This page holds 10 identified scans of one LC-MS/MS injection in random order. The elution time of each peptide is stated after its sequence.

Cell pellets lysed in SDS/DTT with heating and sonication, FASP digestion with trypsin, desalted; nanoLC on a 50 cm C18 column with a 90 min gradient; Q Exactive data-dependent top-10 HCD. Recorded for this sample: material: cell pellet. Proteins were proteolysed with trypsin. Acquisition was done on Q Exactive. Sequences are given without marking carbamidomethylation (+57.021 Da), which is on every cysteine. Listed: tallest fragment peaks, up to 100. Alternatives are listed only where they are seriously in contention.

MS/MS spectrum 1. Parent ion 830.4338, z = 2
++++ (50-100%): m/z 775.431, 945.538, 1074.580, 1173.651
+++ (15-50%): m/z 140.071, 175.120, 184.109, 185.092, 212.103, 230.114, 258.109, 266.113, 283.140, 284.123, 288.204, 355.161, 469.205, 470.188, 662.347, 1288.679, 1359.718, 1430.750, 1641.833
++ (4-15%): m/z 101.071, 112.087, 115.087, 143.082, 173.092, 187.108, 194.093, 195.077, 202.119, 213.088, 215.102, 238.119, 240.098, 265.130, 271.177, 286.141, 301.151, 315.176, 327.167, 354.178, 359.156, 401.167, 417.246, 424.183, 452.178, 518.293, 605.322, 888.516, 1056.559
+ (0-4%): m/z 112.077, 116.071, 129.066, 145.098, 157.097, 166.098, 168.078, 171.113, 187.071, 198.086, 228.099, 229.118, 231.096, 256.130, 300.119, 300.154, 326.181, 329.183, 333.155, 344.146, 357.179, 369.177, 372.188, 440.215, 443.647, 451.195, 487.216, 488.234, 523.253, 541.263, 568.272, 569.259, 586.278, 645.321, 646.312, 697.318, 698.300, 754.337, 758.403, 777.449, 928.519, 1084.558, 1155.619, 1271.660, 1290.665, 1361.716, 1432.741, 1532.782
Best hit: QTAADVEGILGSTELR
Est. probability: 0.99
Alternatives: none in contention
Peak labels: y1 (175.120), y2 (288.204), y3 (417.246), y4 (518.293), y5 (605.322), y6 (662.347), y7 (775.431), y8 (888.516), y9 (945.538), y10 (1074.580), y11 (1173.651), y12 (1288.679), y13 (1359.718), y14 (1430.750), b2 (230.114), b3 (301.151), b4 (372.188), b5 (487.216), b6 (586.278), y2-17 (271.177), y6-17 (645.321), y7-17 (758.403), y9-17 (928.519), y12-17 (1271.660), b2-18 (212.103), b2-17 (213.088), b3-18 (283.140), b3-17 (284.123), b4-18 (354.178), b4-17 (355.161), b5-18 (469.205), b5-17 (470.188), b6-18 (568.272), b6-17 (569.259), b7-18 (697.318), b7-17 (698.300), b8-18 (754.337), a1 (101.071), a2 (202.119), internal AA-28 (115.087), internal AA (143.082), internal TA-28 (145.098), internal GI (171.113), internal TA (173.092), internal AD (187.071), internal DV-28 (187.108), internal DV (215.102), internal VE (229.118), internal TE (231.096), internal AAD (258.109), internal ADV (286.141), internal EGI (300.154), internal DVE (344.146), internal AADV (357.179), internal TAAD (359.156), internal DVEG (401.167), imm R-17 (112.087)
RT: 57.5 min

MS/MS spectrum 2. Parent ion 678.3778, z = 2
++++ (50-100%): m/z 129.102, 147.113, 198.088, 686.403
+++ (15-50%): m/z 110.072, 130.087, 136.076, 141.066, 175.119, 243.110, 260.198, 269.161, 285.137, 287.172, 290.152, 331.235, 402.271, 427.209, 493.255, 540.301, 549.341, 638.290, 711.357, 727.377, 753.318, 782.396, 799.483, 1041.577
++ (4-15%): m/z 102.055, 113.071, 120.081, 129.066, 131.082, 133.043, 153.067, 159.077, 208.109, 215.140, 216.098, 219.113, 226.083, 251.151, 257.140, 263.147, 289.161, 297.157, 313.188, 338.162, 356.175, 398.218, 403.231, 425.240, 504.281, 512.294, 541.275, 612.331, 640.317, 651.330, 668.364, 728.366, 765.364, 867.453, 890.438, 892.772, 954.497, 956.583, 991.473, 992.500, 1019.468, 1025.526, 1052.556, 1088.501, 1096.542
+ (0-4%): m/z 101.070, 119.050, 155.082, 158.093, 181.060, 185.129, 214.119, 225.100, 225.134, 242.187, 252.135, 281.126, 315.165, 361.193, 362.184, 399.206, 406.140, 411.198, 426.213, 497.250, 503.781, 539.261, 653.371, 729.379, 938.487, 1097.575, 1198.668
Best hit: GTGVNQIHFAALK
Est. probability: 0.99
Alternatives: none in contention
Peak labels: y1 (147.113), y2 (260.198), y3 (331.235), y4 (402.271), y5 (549.341), y6 (686.403), y7 (799.483), y9 (1041.577), b2 (159.077), b3 (216.098), b4 (315.165), b9 (954.497), b10 (1025.526), b11 (1096.542), y1-18 (129.102), y1-17 (130.087), y2-18 (242.187), b2-18 (141.066), b3-18 (198.088), b4-18 (297.157), b5-18 (411.198), b6-18 (539.261), a2 (131.082), a4 (287.172), internal FAA (290.152), internal HFA (356.175), internal IHF (398.218), internal HFAA (427.209), internal NQIH (493.255), imm Q (101.070), imm H (110.072), imm F (120.081)
RT: 39.7 min

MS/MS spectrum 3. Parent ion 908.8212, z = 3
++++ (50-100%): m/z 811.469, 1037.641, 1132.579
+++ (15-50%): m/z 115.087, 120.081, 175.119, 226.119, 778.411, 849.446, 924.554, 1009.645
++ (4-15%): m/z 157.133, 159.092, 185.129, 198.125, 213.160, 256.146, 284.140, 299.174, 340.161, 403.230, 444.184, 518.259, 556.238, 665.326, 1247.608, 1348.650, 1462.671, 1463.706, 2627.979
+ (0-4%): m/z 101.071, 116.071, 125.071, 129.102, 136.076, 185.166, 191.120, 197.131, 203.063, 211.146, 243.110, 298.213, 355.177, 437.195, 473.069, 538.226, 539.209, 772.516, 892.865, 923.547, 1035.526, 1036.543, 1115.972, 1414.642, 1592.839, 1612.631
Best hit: AILLREDLIPQNTDPWALFDVER
Est. probability: 0.99
Alternatives: none in contention
Peak labels: y1 (175.119), y3 (403.230), y4 (518.259), y5 (665.326), y6 (778.411), y7 (849.446), y8 (1035.526), y9 (1132.579), y10 (1247.608), y11 (1348.650), b2 (185.129), b3 (298.213), b7 (811.469), b8 (924.554), b9 (1037.641), a2 (157.133), a9 (1009.645), internal PQ-28 (198.125), internal IP (211.146), internal PQ (226.119), internal QN (243.110), internal PW-28 (256.146), internal PW (284.140), internal PQN (340.161), internal PWA (355.177), internal PQNTD (556.238), imm Q (101.071), imm F (120.081), imm W (159.092)
RT: 85.8 min

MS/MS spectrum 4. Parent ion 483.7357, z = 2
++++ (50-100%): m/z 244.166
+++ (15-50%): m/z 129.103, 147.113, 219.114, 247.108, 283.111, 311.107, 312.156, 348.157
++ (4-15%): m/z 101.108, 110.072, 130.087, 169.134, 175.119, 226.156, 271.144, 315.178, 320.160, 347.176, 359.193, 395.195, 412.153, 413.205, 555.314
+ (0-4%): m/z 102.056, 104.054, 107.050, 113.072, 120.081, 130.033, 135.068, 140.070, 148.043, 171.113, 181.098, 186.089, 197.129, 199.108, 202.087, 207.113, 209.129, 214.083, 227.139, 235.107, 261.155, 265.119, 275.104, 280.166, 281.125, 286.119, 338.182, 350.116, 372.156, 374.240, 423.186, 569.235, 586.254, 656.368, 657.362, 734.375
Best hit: M[Oxidation]YTPVDPK
Est. probability: 0.99
Alternatives: none in contention
Peak labels: y1 (147.113), y2 (244.166), y3 (359.193), y5 (555.314), y6 (656.368), b2 (311.107), b3 (412.153), y1-18 (129.103), y1-17 (130.087), y2-18 (226.156), y2-17 (227.139), b2-64 (247.108), b3-64 (348.157), a2 (283.111), internal PV-28 (169.134), internal TP-28 (171.113), internal TP-18 (181.098), internal PV (197.129), internal TP (199.108), internal YT (265.119), internal PVD (312.156), internal TPVD (413.205), imm K (101.108), imm M (104.054)
RT: 25.7 min

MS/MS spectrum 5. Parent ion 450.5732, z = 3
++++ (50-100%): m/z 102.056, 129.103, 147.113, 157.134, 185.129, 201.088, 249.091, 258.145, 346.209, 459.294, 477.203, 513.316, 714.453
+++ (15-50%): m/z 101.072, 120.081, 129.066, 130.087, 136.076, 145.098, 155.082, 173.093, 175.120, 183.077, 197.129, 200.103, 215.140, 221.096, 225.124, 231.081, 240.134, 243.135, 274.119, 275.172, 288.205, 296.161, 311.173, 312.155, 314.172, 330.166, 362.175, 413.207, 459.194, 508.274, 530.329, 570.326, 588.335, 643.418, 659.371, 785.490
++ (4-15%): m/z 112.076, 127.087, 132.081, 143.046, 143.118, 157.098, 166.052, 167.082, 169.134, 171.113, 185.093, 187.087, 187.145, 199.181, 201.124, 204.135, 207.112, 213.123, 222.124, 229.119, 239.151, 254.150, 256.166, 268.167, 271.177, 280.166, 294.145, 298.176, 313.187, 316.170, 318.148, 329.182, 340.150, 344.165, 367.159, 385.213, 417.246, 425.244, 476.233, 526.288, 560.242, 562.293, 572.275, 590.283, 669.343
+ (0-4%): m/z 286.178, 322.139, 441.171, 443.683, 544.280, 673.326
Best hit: M[Oxidation]TLDLTAELAQK
Est. probability: 0.99
Alternatives: none in contention
Peak labels: y1 (147.113), y2 (275.172), y3 (346.209), y4 (459.294), y5 (588.335), y6 (659.371), b2 (249.091), b3 (362.175), b4 (477.203), b5 (590.283), y1-18 (129.103), y1-17 (130.087), y2-17 (258.145), y3-17 (329.182), y5-18 (570.326), b2-64 (185.093), b2-18 (231.081), b3-64 (298.176), b3-18 (344.165), b4-64 (413.207), b4-18 (459.194), b5-64 (526.288), b5-18 (572.275), b6-18 (673.326), a2 (221.096), a5 (562.293), internal LTA-18 (268.167), internal LTA (286.178), internal AEL-18 (296.161), internal TLD-18 (312.155), internal LAQ (313.187), internal AEL (314.172), internal TLD (330.166), imm Q (101.072), imm E (102.056)
Likely interfering peptide: LAALIELR (2+, m/z 449.79): y1 (175.120), b2 (185.129), b3 (256.166), y2 (288.205), y3 (417.246), y4 (530.329), y5 (643.418), y6 (714.453), y7 (785.490)
RT: 50.8 min

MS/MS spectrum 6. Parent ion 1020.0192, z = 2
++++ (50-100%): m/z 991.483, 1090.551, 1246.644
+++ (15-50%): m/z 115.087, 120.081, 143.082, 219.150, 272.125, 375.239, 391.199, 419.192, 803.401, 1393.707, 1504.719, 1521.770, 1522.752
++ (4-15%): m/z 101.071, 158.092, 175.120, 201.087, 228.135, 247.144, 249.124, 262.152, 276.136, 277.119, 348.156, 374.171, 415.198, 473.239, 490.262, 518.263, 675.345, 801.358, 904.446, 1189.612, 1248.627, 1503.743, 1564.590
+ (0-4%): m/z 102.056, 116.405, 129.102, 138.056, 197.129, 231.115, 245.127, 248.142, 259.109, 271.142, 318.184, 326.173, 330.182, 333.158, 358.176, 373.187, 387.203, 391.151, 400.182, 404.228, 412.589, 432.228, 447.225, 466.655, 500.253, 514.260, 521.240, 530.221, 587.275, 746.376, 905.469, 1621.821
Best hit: AAEFVQFGVVSTGAANDLSR
Est. probability: 0.99
Alternatives: none in contention
Peak labels: y1 (175.120), y2 (262.152), y3 (375.239), y4 (490.262), y6 (675.345), y7 (746.376), y8 (803.401), y9 (904.446), y10 (991.483), y11 (1090.551), y12 (1189.612), y13 (1246.644), y14 (1393.707), y15 (1521.770), b2 (143.082), b3 (272.125), b4 (419.192), b5 (518.263), y1-17 (158.092), y2-17 (245.127), y4-17 (473.239), y5-17 (587.275), y15-18 (1503.743), b5-18 (500.253), a2 (115.087), a4 (391.199), internal AE (201.087), internal FV-28 (219.150), internal VQ (228.135), internal FV (247.144), internal QF-28 (248.142), internal EF-28 (249.124), internal EF-18 (259.109), internal QF (276.136), internal EF (277.119), internal QFG (333.158), internal AEF (348.156), internal VQFG (432.228), internal AEFV (447.225), imm Q (101.071), imm E (102.056), imm F (120.081)
RT: 60.3 min

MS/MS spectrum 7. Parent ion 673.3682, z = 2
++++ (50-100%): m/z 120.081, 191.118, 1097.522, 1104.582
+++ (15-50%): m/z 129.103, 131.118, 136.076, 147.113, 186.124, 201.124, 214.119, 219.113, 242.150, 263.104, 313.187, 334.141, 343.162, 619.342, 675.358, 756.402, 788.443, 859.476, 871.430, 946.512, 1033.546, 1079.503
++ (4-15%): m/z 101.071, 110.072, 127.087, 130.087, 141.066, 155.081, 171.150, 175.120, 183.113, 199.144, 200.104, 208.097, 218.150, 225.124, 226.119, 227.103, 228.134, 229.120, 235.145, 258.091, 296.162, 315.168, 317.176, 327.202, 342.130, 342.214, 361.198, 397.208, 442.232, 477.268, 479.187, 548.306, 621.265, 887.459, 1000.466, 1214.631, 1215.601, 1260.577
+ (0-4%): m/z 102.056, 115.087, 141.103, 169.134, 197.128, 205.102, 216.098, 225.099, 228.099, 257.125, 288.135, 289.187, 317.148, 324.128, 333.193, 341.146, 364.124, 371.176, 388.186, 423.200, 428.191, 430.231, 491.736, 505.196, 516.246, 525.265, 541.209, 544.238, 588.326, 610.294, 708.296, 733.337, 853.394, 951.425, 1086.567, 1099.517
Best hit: LQASSAISQVWR
Est. probability: 0.99
Alternatives: none in contention
Peak labels: y1 (175.120), y2 (361.198), y4 (588.326), y5 (675.358), y6 (788.443), y7 (859.476), y8 (946.512), y9 (1033.546), y10 (1104.582), b2 (242.150), b3 (313.187), y10-18 (1086.567), y11-18 (1214.631), b2-17 (225.124), b3-17 (296.162), internal SQV (315.168), internal ASSA (317.148), imm Q (101.071)
RT: 49.6 min

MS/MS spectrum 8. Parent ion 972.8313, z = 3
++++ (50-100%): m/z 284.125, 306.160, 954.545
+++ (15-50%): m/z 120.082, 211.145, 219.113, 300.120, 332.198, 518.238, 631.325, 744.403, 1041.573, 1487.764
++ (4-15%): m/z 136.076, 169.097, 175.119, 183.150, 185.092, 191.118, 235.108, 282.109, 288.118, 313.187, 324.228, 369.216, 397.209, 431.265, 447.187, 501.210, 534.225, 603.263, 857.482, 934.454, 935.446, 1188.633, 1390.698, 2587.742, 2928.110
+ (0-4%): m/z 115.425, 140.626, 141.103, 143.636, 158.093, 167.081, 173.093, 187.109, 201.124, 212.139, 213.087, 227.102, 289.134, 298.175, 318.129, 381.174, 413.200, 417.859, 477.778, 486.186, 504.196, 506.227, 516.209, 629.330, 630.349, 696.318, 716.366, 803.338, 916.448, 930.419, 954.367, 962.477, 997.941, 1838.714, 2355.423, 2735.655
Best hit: FAIVSETADVPADLPSDFSPLILPDMR
Est. probability: 0.99
Alternatives: none in contention
Peak labels: y1 (175.119), y2 (306.160), y4 (518.238), y5 (631.325), y6 (744.403), y7 (857.482), y8 (954.545), y8^2 (477.778), y9 (1041.573), y10 (1188.633), y12 (1390.698), y13 (1487.764), b2 (219.113), b3 (332.198), b4 (431.265), b9 (934.454), y1-17 (158.093), y2-17 (289.134), y4-17 (501.210), b6-18 (629.330), b9-18 (916.448), a2 (191.118), internal PA-28 (141.103), internal PS-18 (167.081), internal PA (169.097), internal TA (173.093), internal LP-28 (183.150), internal PS (185.092), internal VS (187.109), internal LP (211.145), internal PD (213.087), internal FS (235.108), internal PSD-18 (282.109), internal PAD (284.125), internal TAD (288.118), internal LPS (298.175), internal PSD (300.120), internal SET (318.129), internal PLI (324.228), internal PADL (397.209), internal PSDF (447.187), imm F (120.082)
RT: 86.0 min

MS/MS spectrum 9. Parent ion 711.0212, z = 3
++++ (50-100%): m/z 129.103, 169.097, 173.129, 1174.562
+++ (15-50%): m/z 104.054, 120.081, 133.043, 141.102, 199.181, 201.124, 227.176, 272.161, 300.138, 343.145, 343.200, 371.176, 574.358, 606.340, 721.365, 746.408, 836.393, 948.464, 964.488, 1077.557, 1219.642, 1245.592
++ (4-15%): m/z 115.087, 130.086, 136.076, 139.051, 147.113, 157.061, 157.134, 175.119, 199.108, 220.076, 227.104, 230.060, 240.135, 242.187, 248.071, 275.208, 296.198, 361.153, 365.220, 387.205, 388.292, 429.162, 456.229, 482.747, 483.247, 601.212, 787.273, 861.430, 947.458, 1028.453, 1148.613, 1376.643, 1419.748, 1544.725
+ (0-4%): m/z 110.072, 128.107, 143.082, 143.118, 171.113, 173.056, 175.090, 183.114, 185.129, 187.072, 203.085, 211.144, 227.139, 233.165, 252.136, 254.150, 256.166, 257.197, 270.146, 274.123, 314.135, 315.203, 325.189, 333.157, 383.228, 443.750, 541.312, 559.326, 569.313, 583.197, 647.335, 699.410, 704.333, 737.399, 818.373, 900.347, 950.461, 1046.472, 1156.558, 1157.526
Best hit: LLCSIPAMAPESDGDGELKK
Est. probability: 0.99
Alternatives: none in contention
Peak labels: y1 (147.113), y2 (275.208), y3 (388.292), y5 (574.358), y7 (746.408), y8 (861.430), y9 (948.464), y11 (1174.562), y12 (1245.592), y13 (1376.643), y15 (1544.725), b2 (227.176), b3 (387.205), y1-18 (129.103), y1-17 (130.086), y2-18 (257.197), y11-18 (1156.558), y11-17 (1157.526), b4-18 (456.229), b5-18 (569.313), b7-18 (737.399), a2 (199.181), internal AMA (274.123), internal PAM (300.138), internal PES (314.135), internal LCS-18 (343.145), internal LCS (361.153), internal PAMA (371.176), internal PESD (429.162), internal PESDGD (601.212), imm M (104.054), imm C(cam) (133.043)
Likely interfering peptide: SIAALKDDFNGLR (2+, m/z 710.38): y1 (175.119), b2 (201.124), b3 (272.161), b4 (343.200), y5 (606.340), y6 (721.365), y7 (836.393), y8 (964.488), y10 (1148.613), y11 (1219.642)
RT: 46.7 min

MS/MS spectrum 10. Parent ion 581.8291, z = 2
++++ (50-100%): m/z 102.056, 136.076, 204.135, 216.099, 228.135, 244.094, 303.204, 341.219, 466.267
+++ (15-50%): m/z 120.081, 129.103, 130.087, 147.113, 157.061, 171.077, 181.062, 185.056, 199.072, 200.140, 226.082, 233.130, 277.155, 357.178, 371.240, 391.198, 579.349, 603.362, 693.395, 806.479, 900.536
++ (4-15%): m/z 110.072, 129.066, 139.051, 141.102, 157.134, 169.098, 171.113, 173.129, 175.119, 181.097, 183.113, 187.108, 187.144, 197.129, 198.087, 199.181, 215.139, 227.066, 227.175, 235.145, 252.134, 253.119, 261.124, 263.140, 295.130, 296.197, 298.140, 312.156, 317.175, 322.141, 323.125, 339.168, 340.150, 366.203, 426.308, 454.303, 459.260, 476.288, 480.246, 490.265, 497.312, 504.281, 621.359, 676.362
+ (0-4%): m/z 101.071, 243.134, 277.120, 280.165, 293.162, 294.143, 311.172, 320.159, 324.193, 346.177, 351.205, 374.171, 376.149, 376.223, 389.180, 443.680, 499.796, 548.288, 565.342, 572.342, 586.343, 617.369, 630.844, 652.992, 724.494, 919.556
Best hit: NELLNIYVGK
Est. probability: 0.99
Alternatives: none in contention
Peak labels: y1 (147.113), y2 (204.135), y3 (303.204), y4 (466.267), y5 (579.349), y6 (693.395), y7 (806.479), y8 (919.556), b2 (244.094), b3 (357.178), y1-18 (129.103), y1-17 (130.087), y2-17 (187.108), y6-17 (676.362), b2-18 (226.082), b2-17 (227.066), b3-18 (339.168), b3-17 (340.150), a2 (216.099), internal LL-28 (199.181), internal LN-28 (200.140), internal EL-28 (215.139), internal LL (227.175), internal LN (228.135), internal YV-28 (235.145), internal EL (243.134), internal YV (263.140), internal IY (277.155), internal YVG (320.159), internal LLN (341.219), internal IYV (376.223), internal NIY (391.198), internal LLNI (454.303), internal NIYV (490.265), internal LNIY (504.281), imm E (102.056), imm Y (136.076)
RT: 52.7 min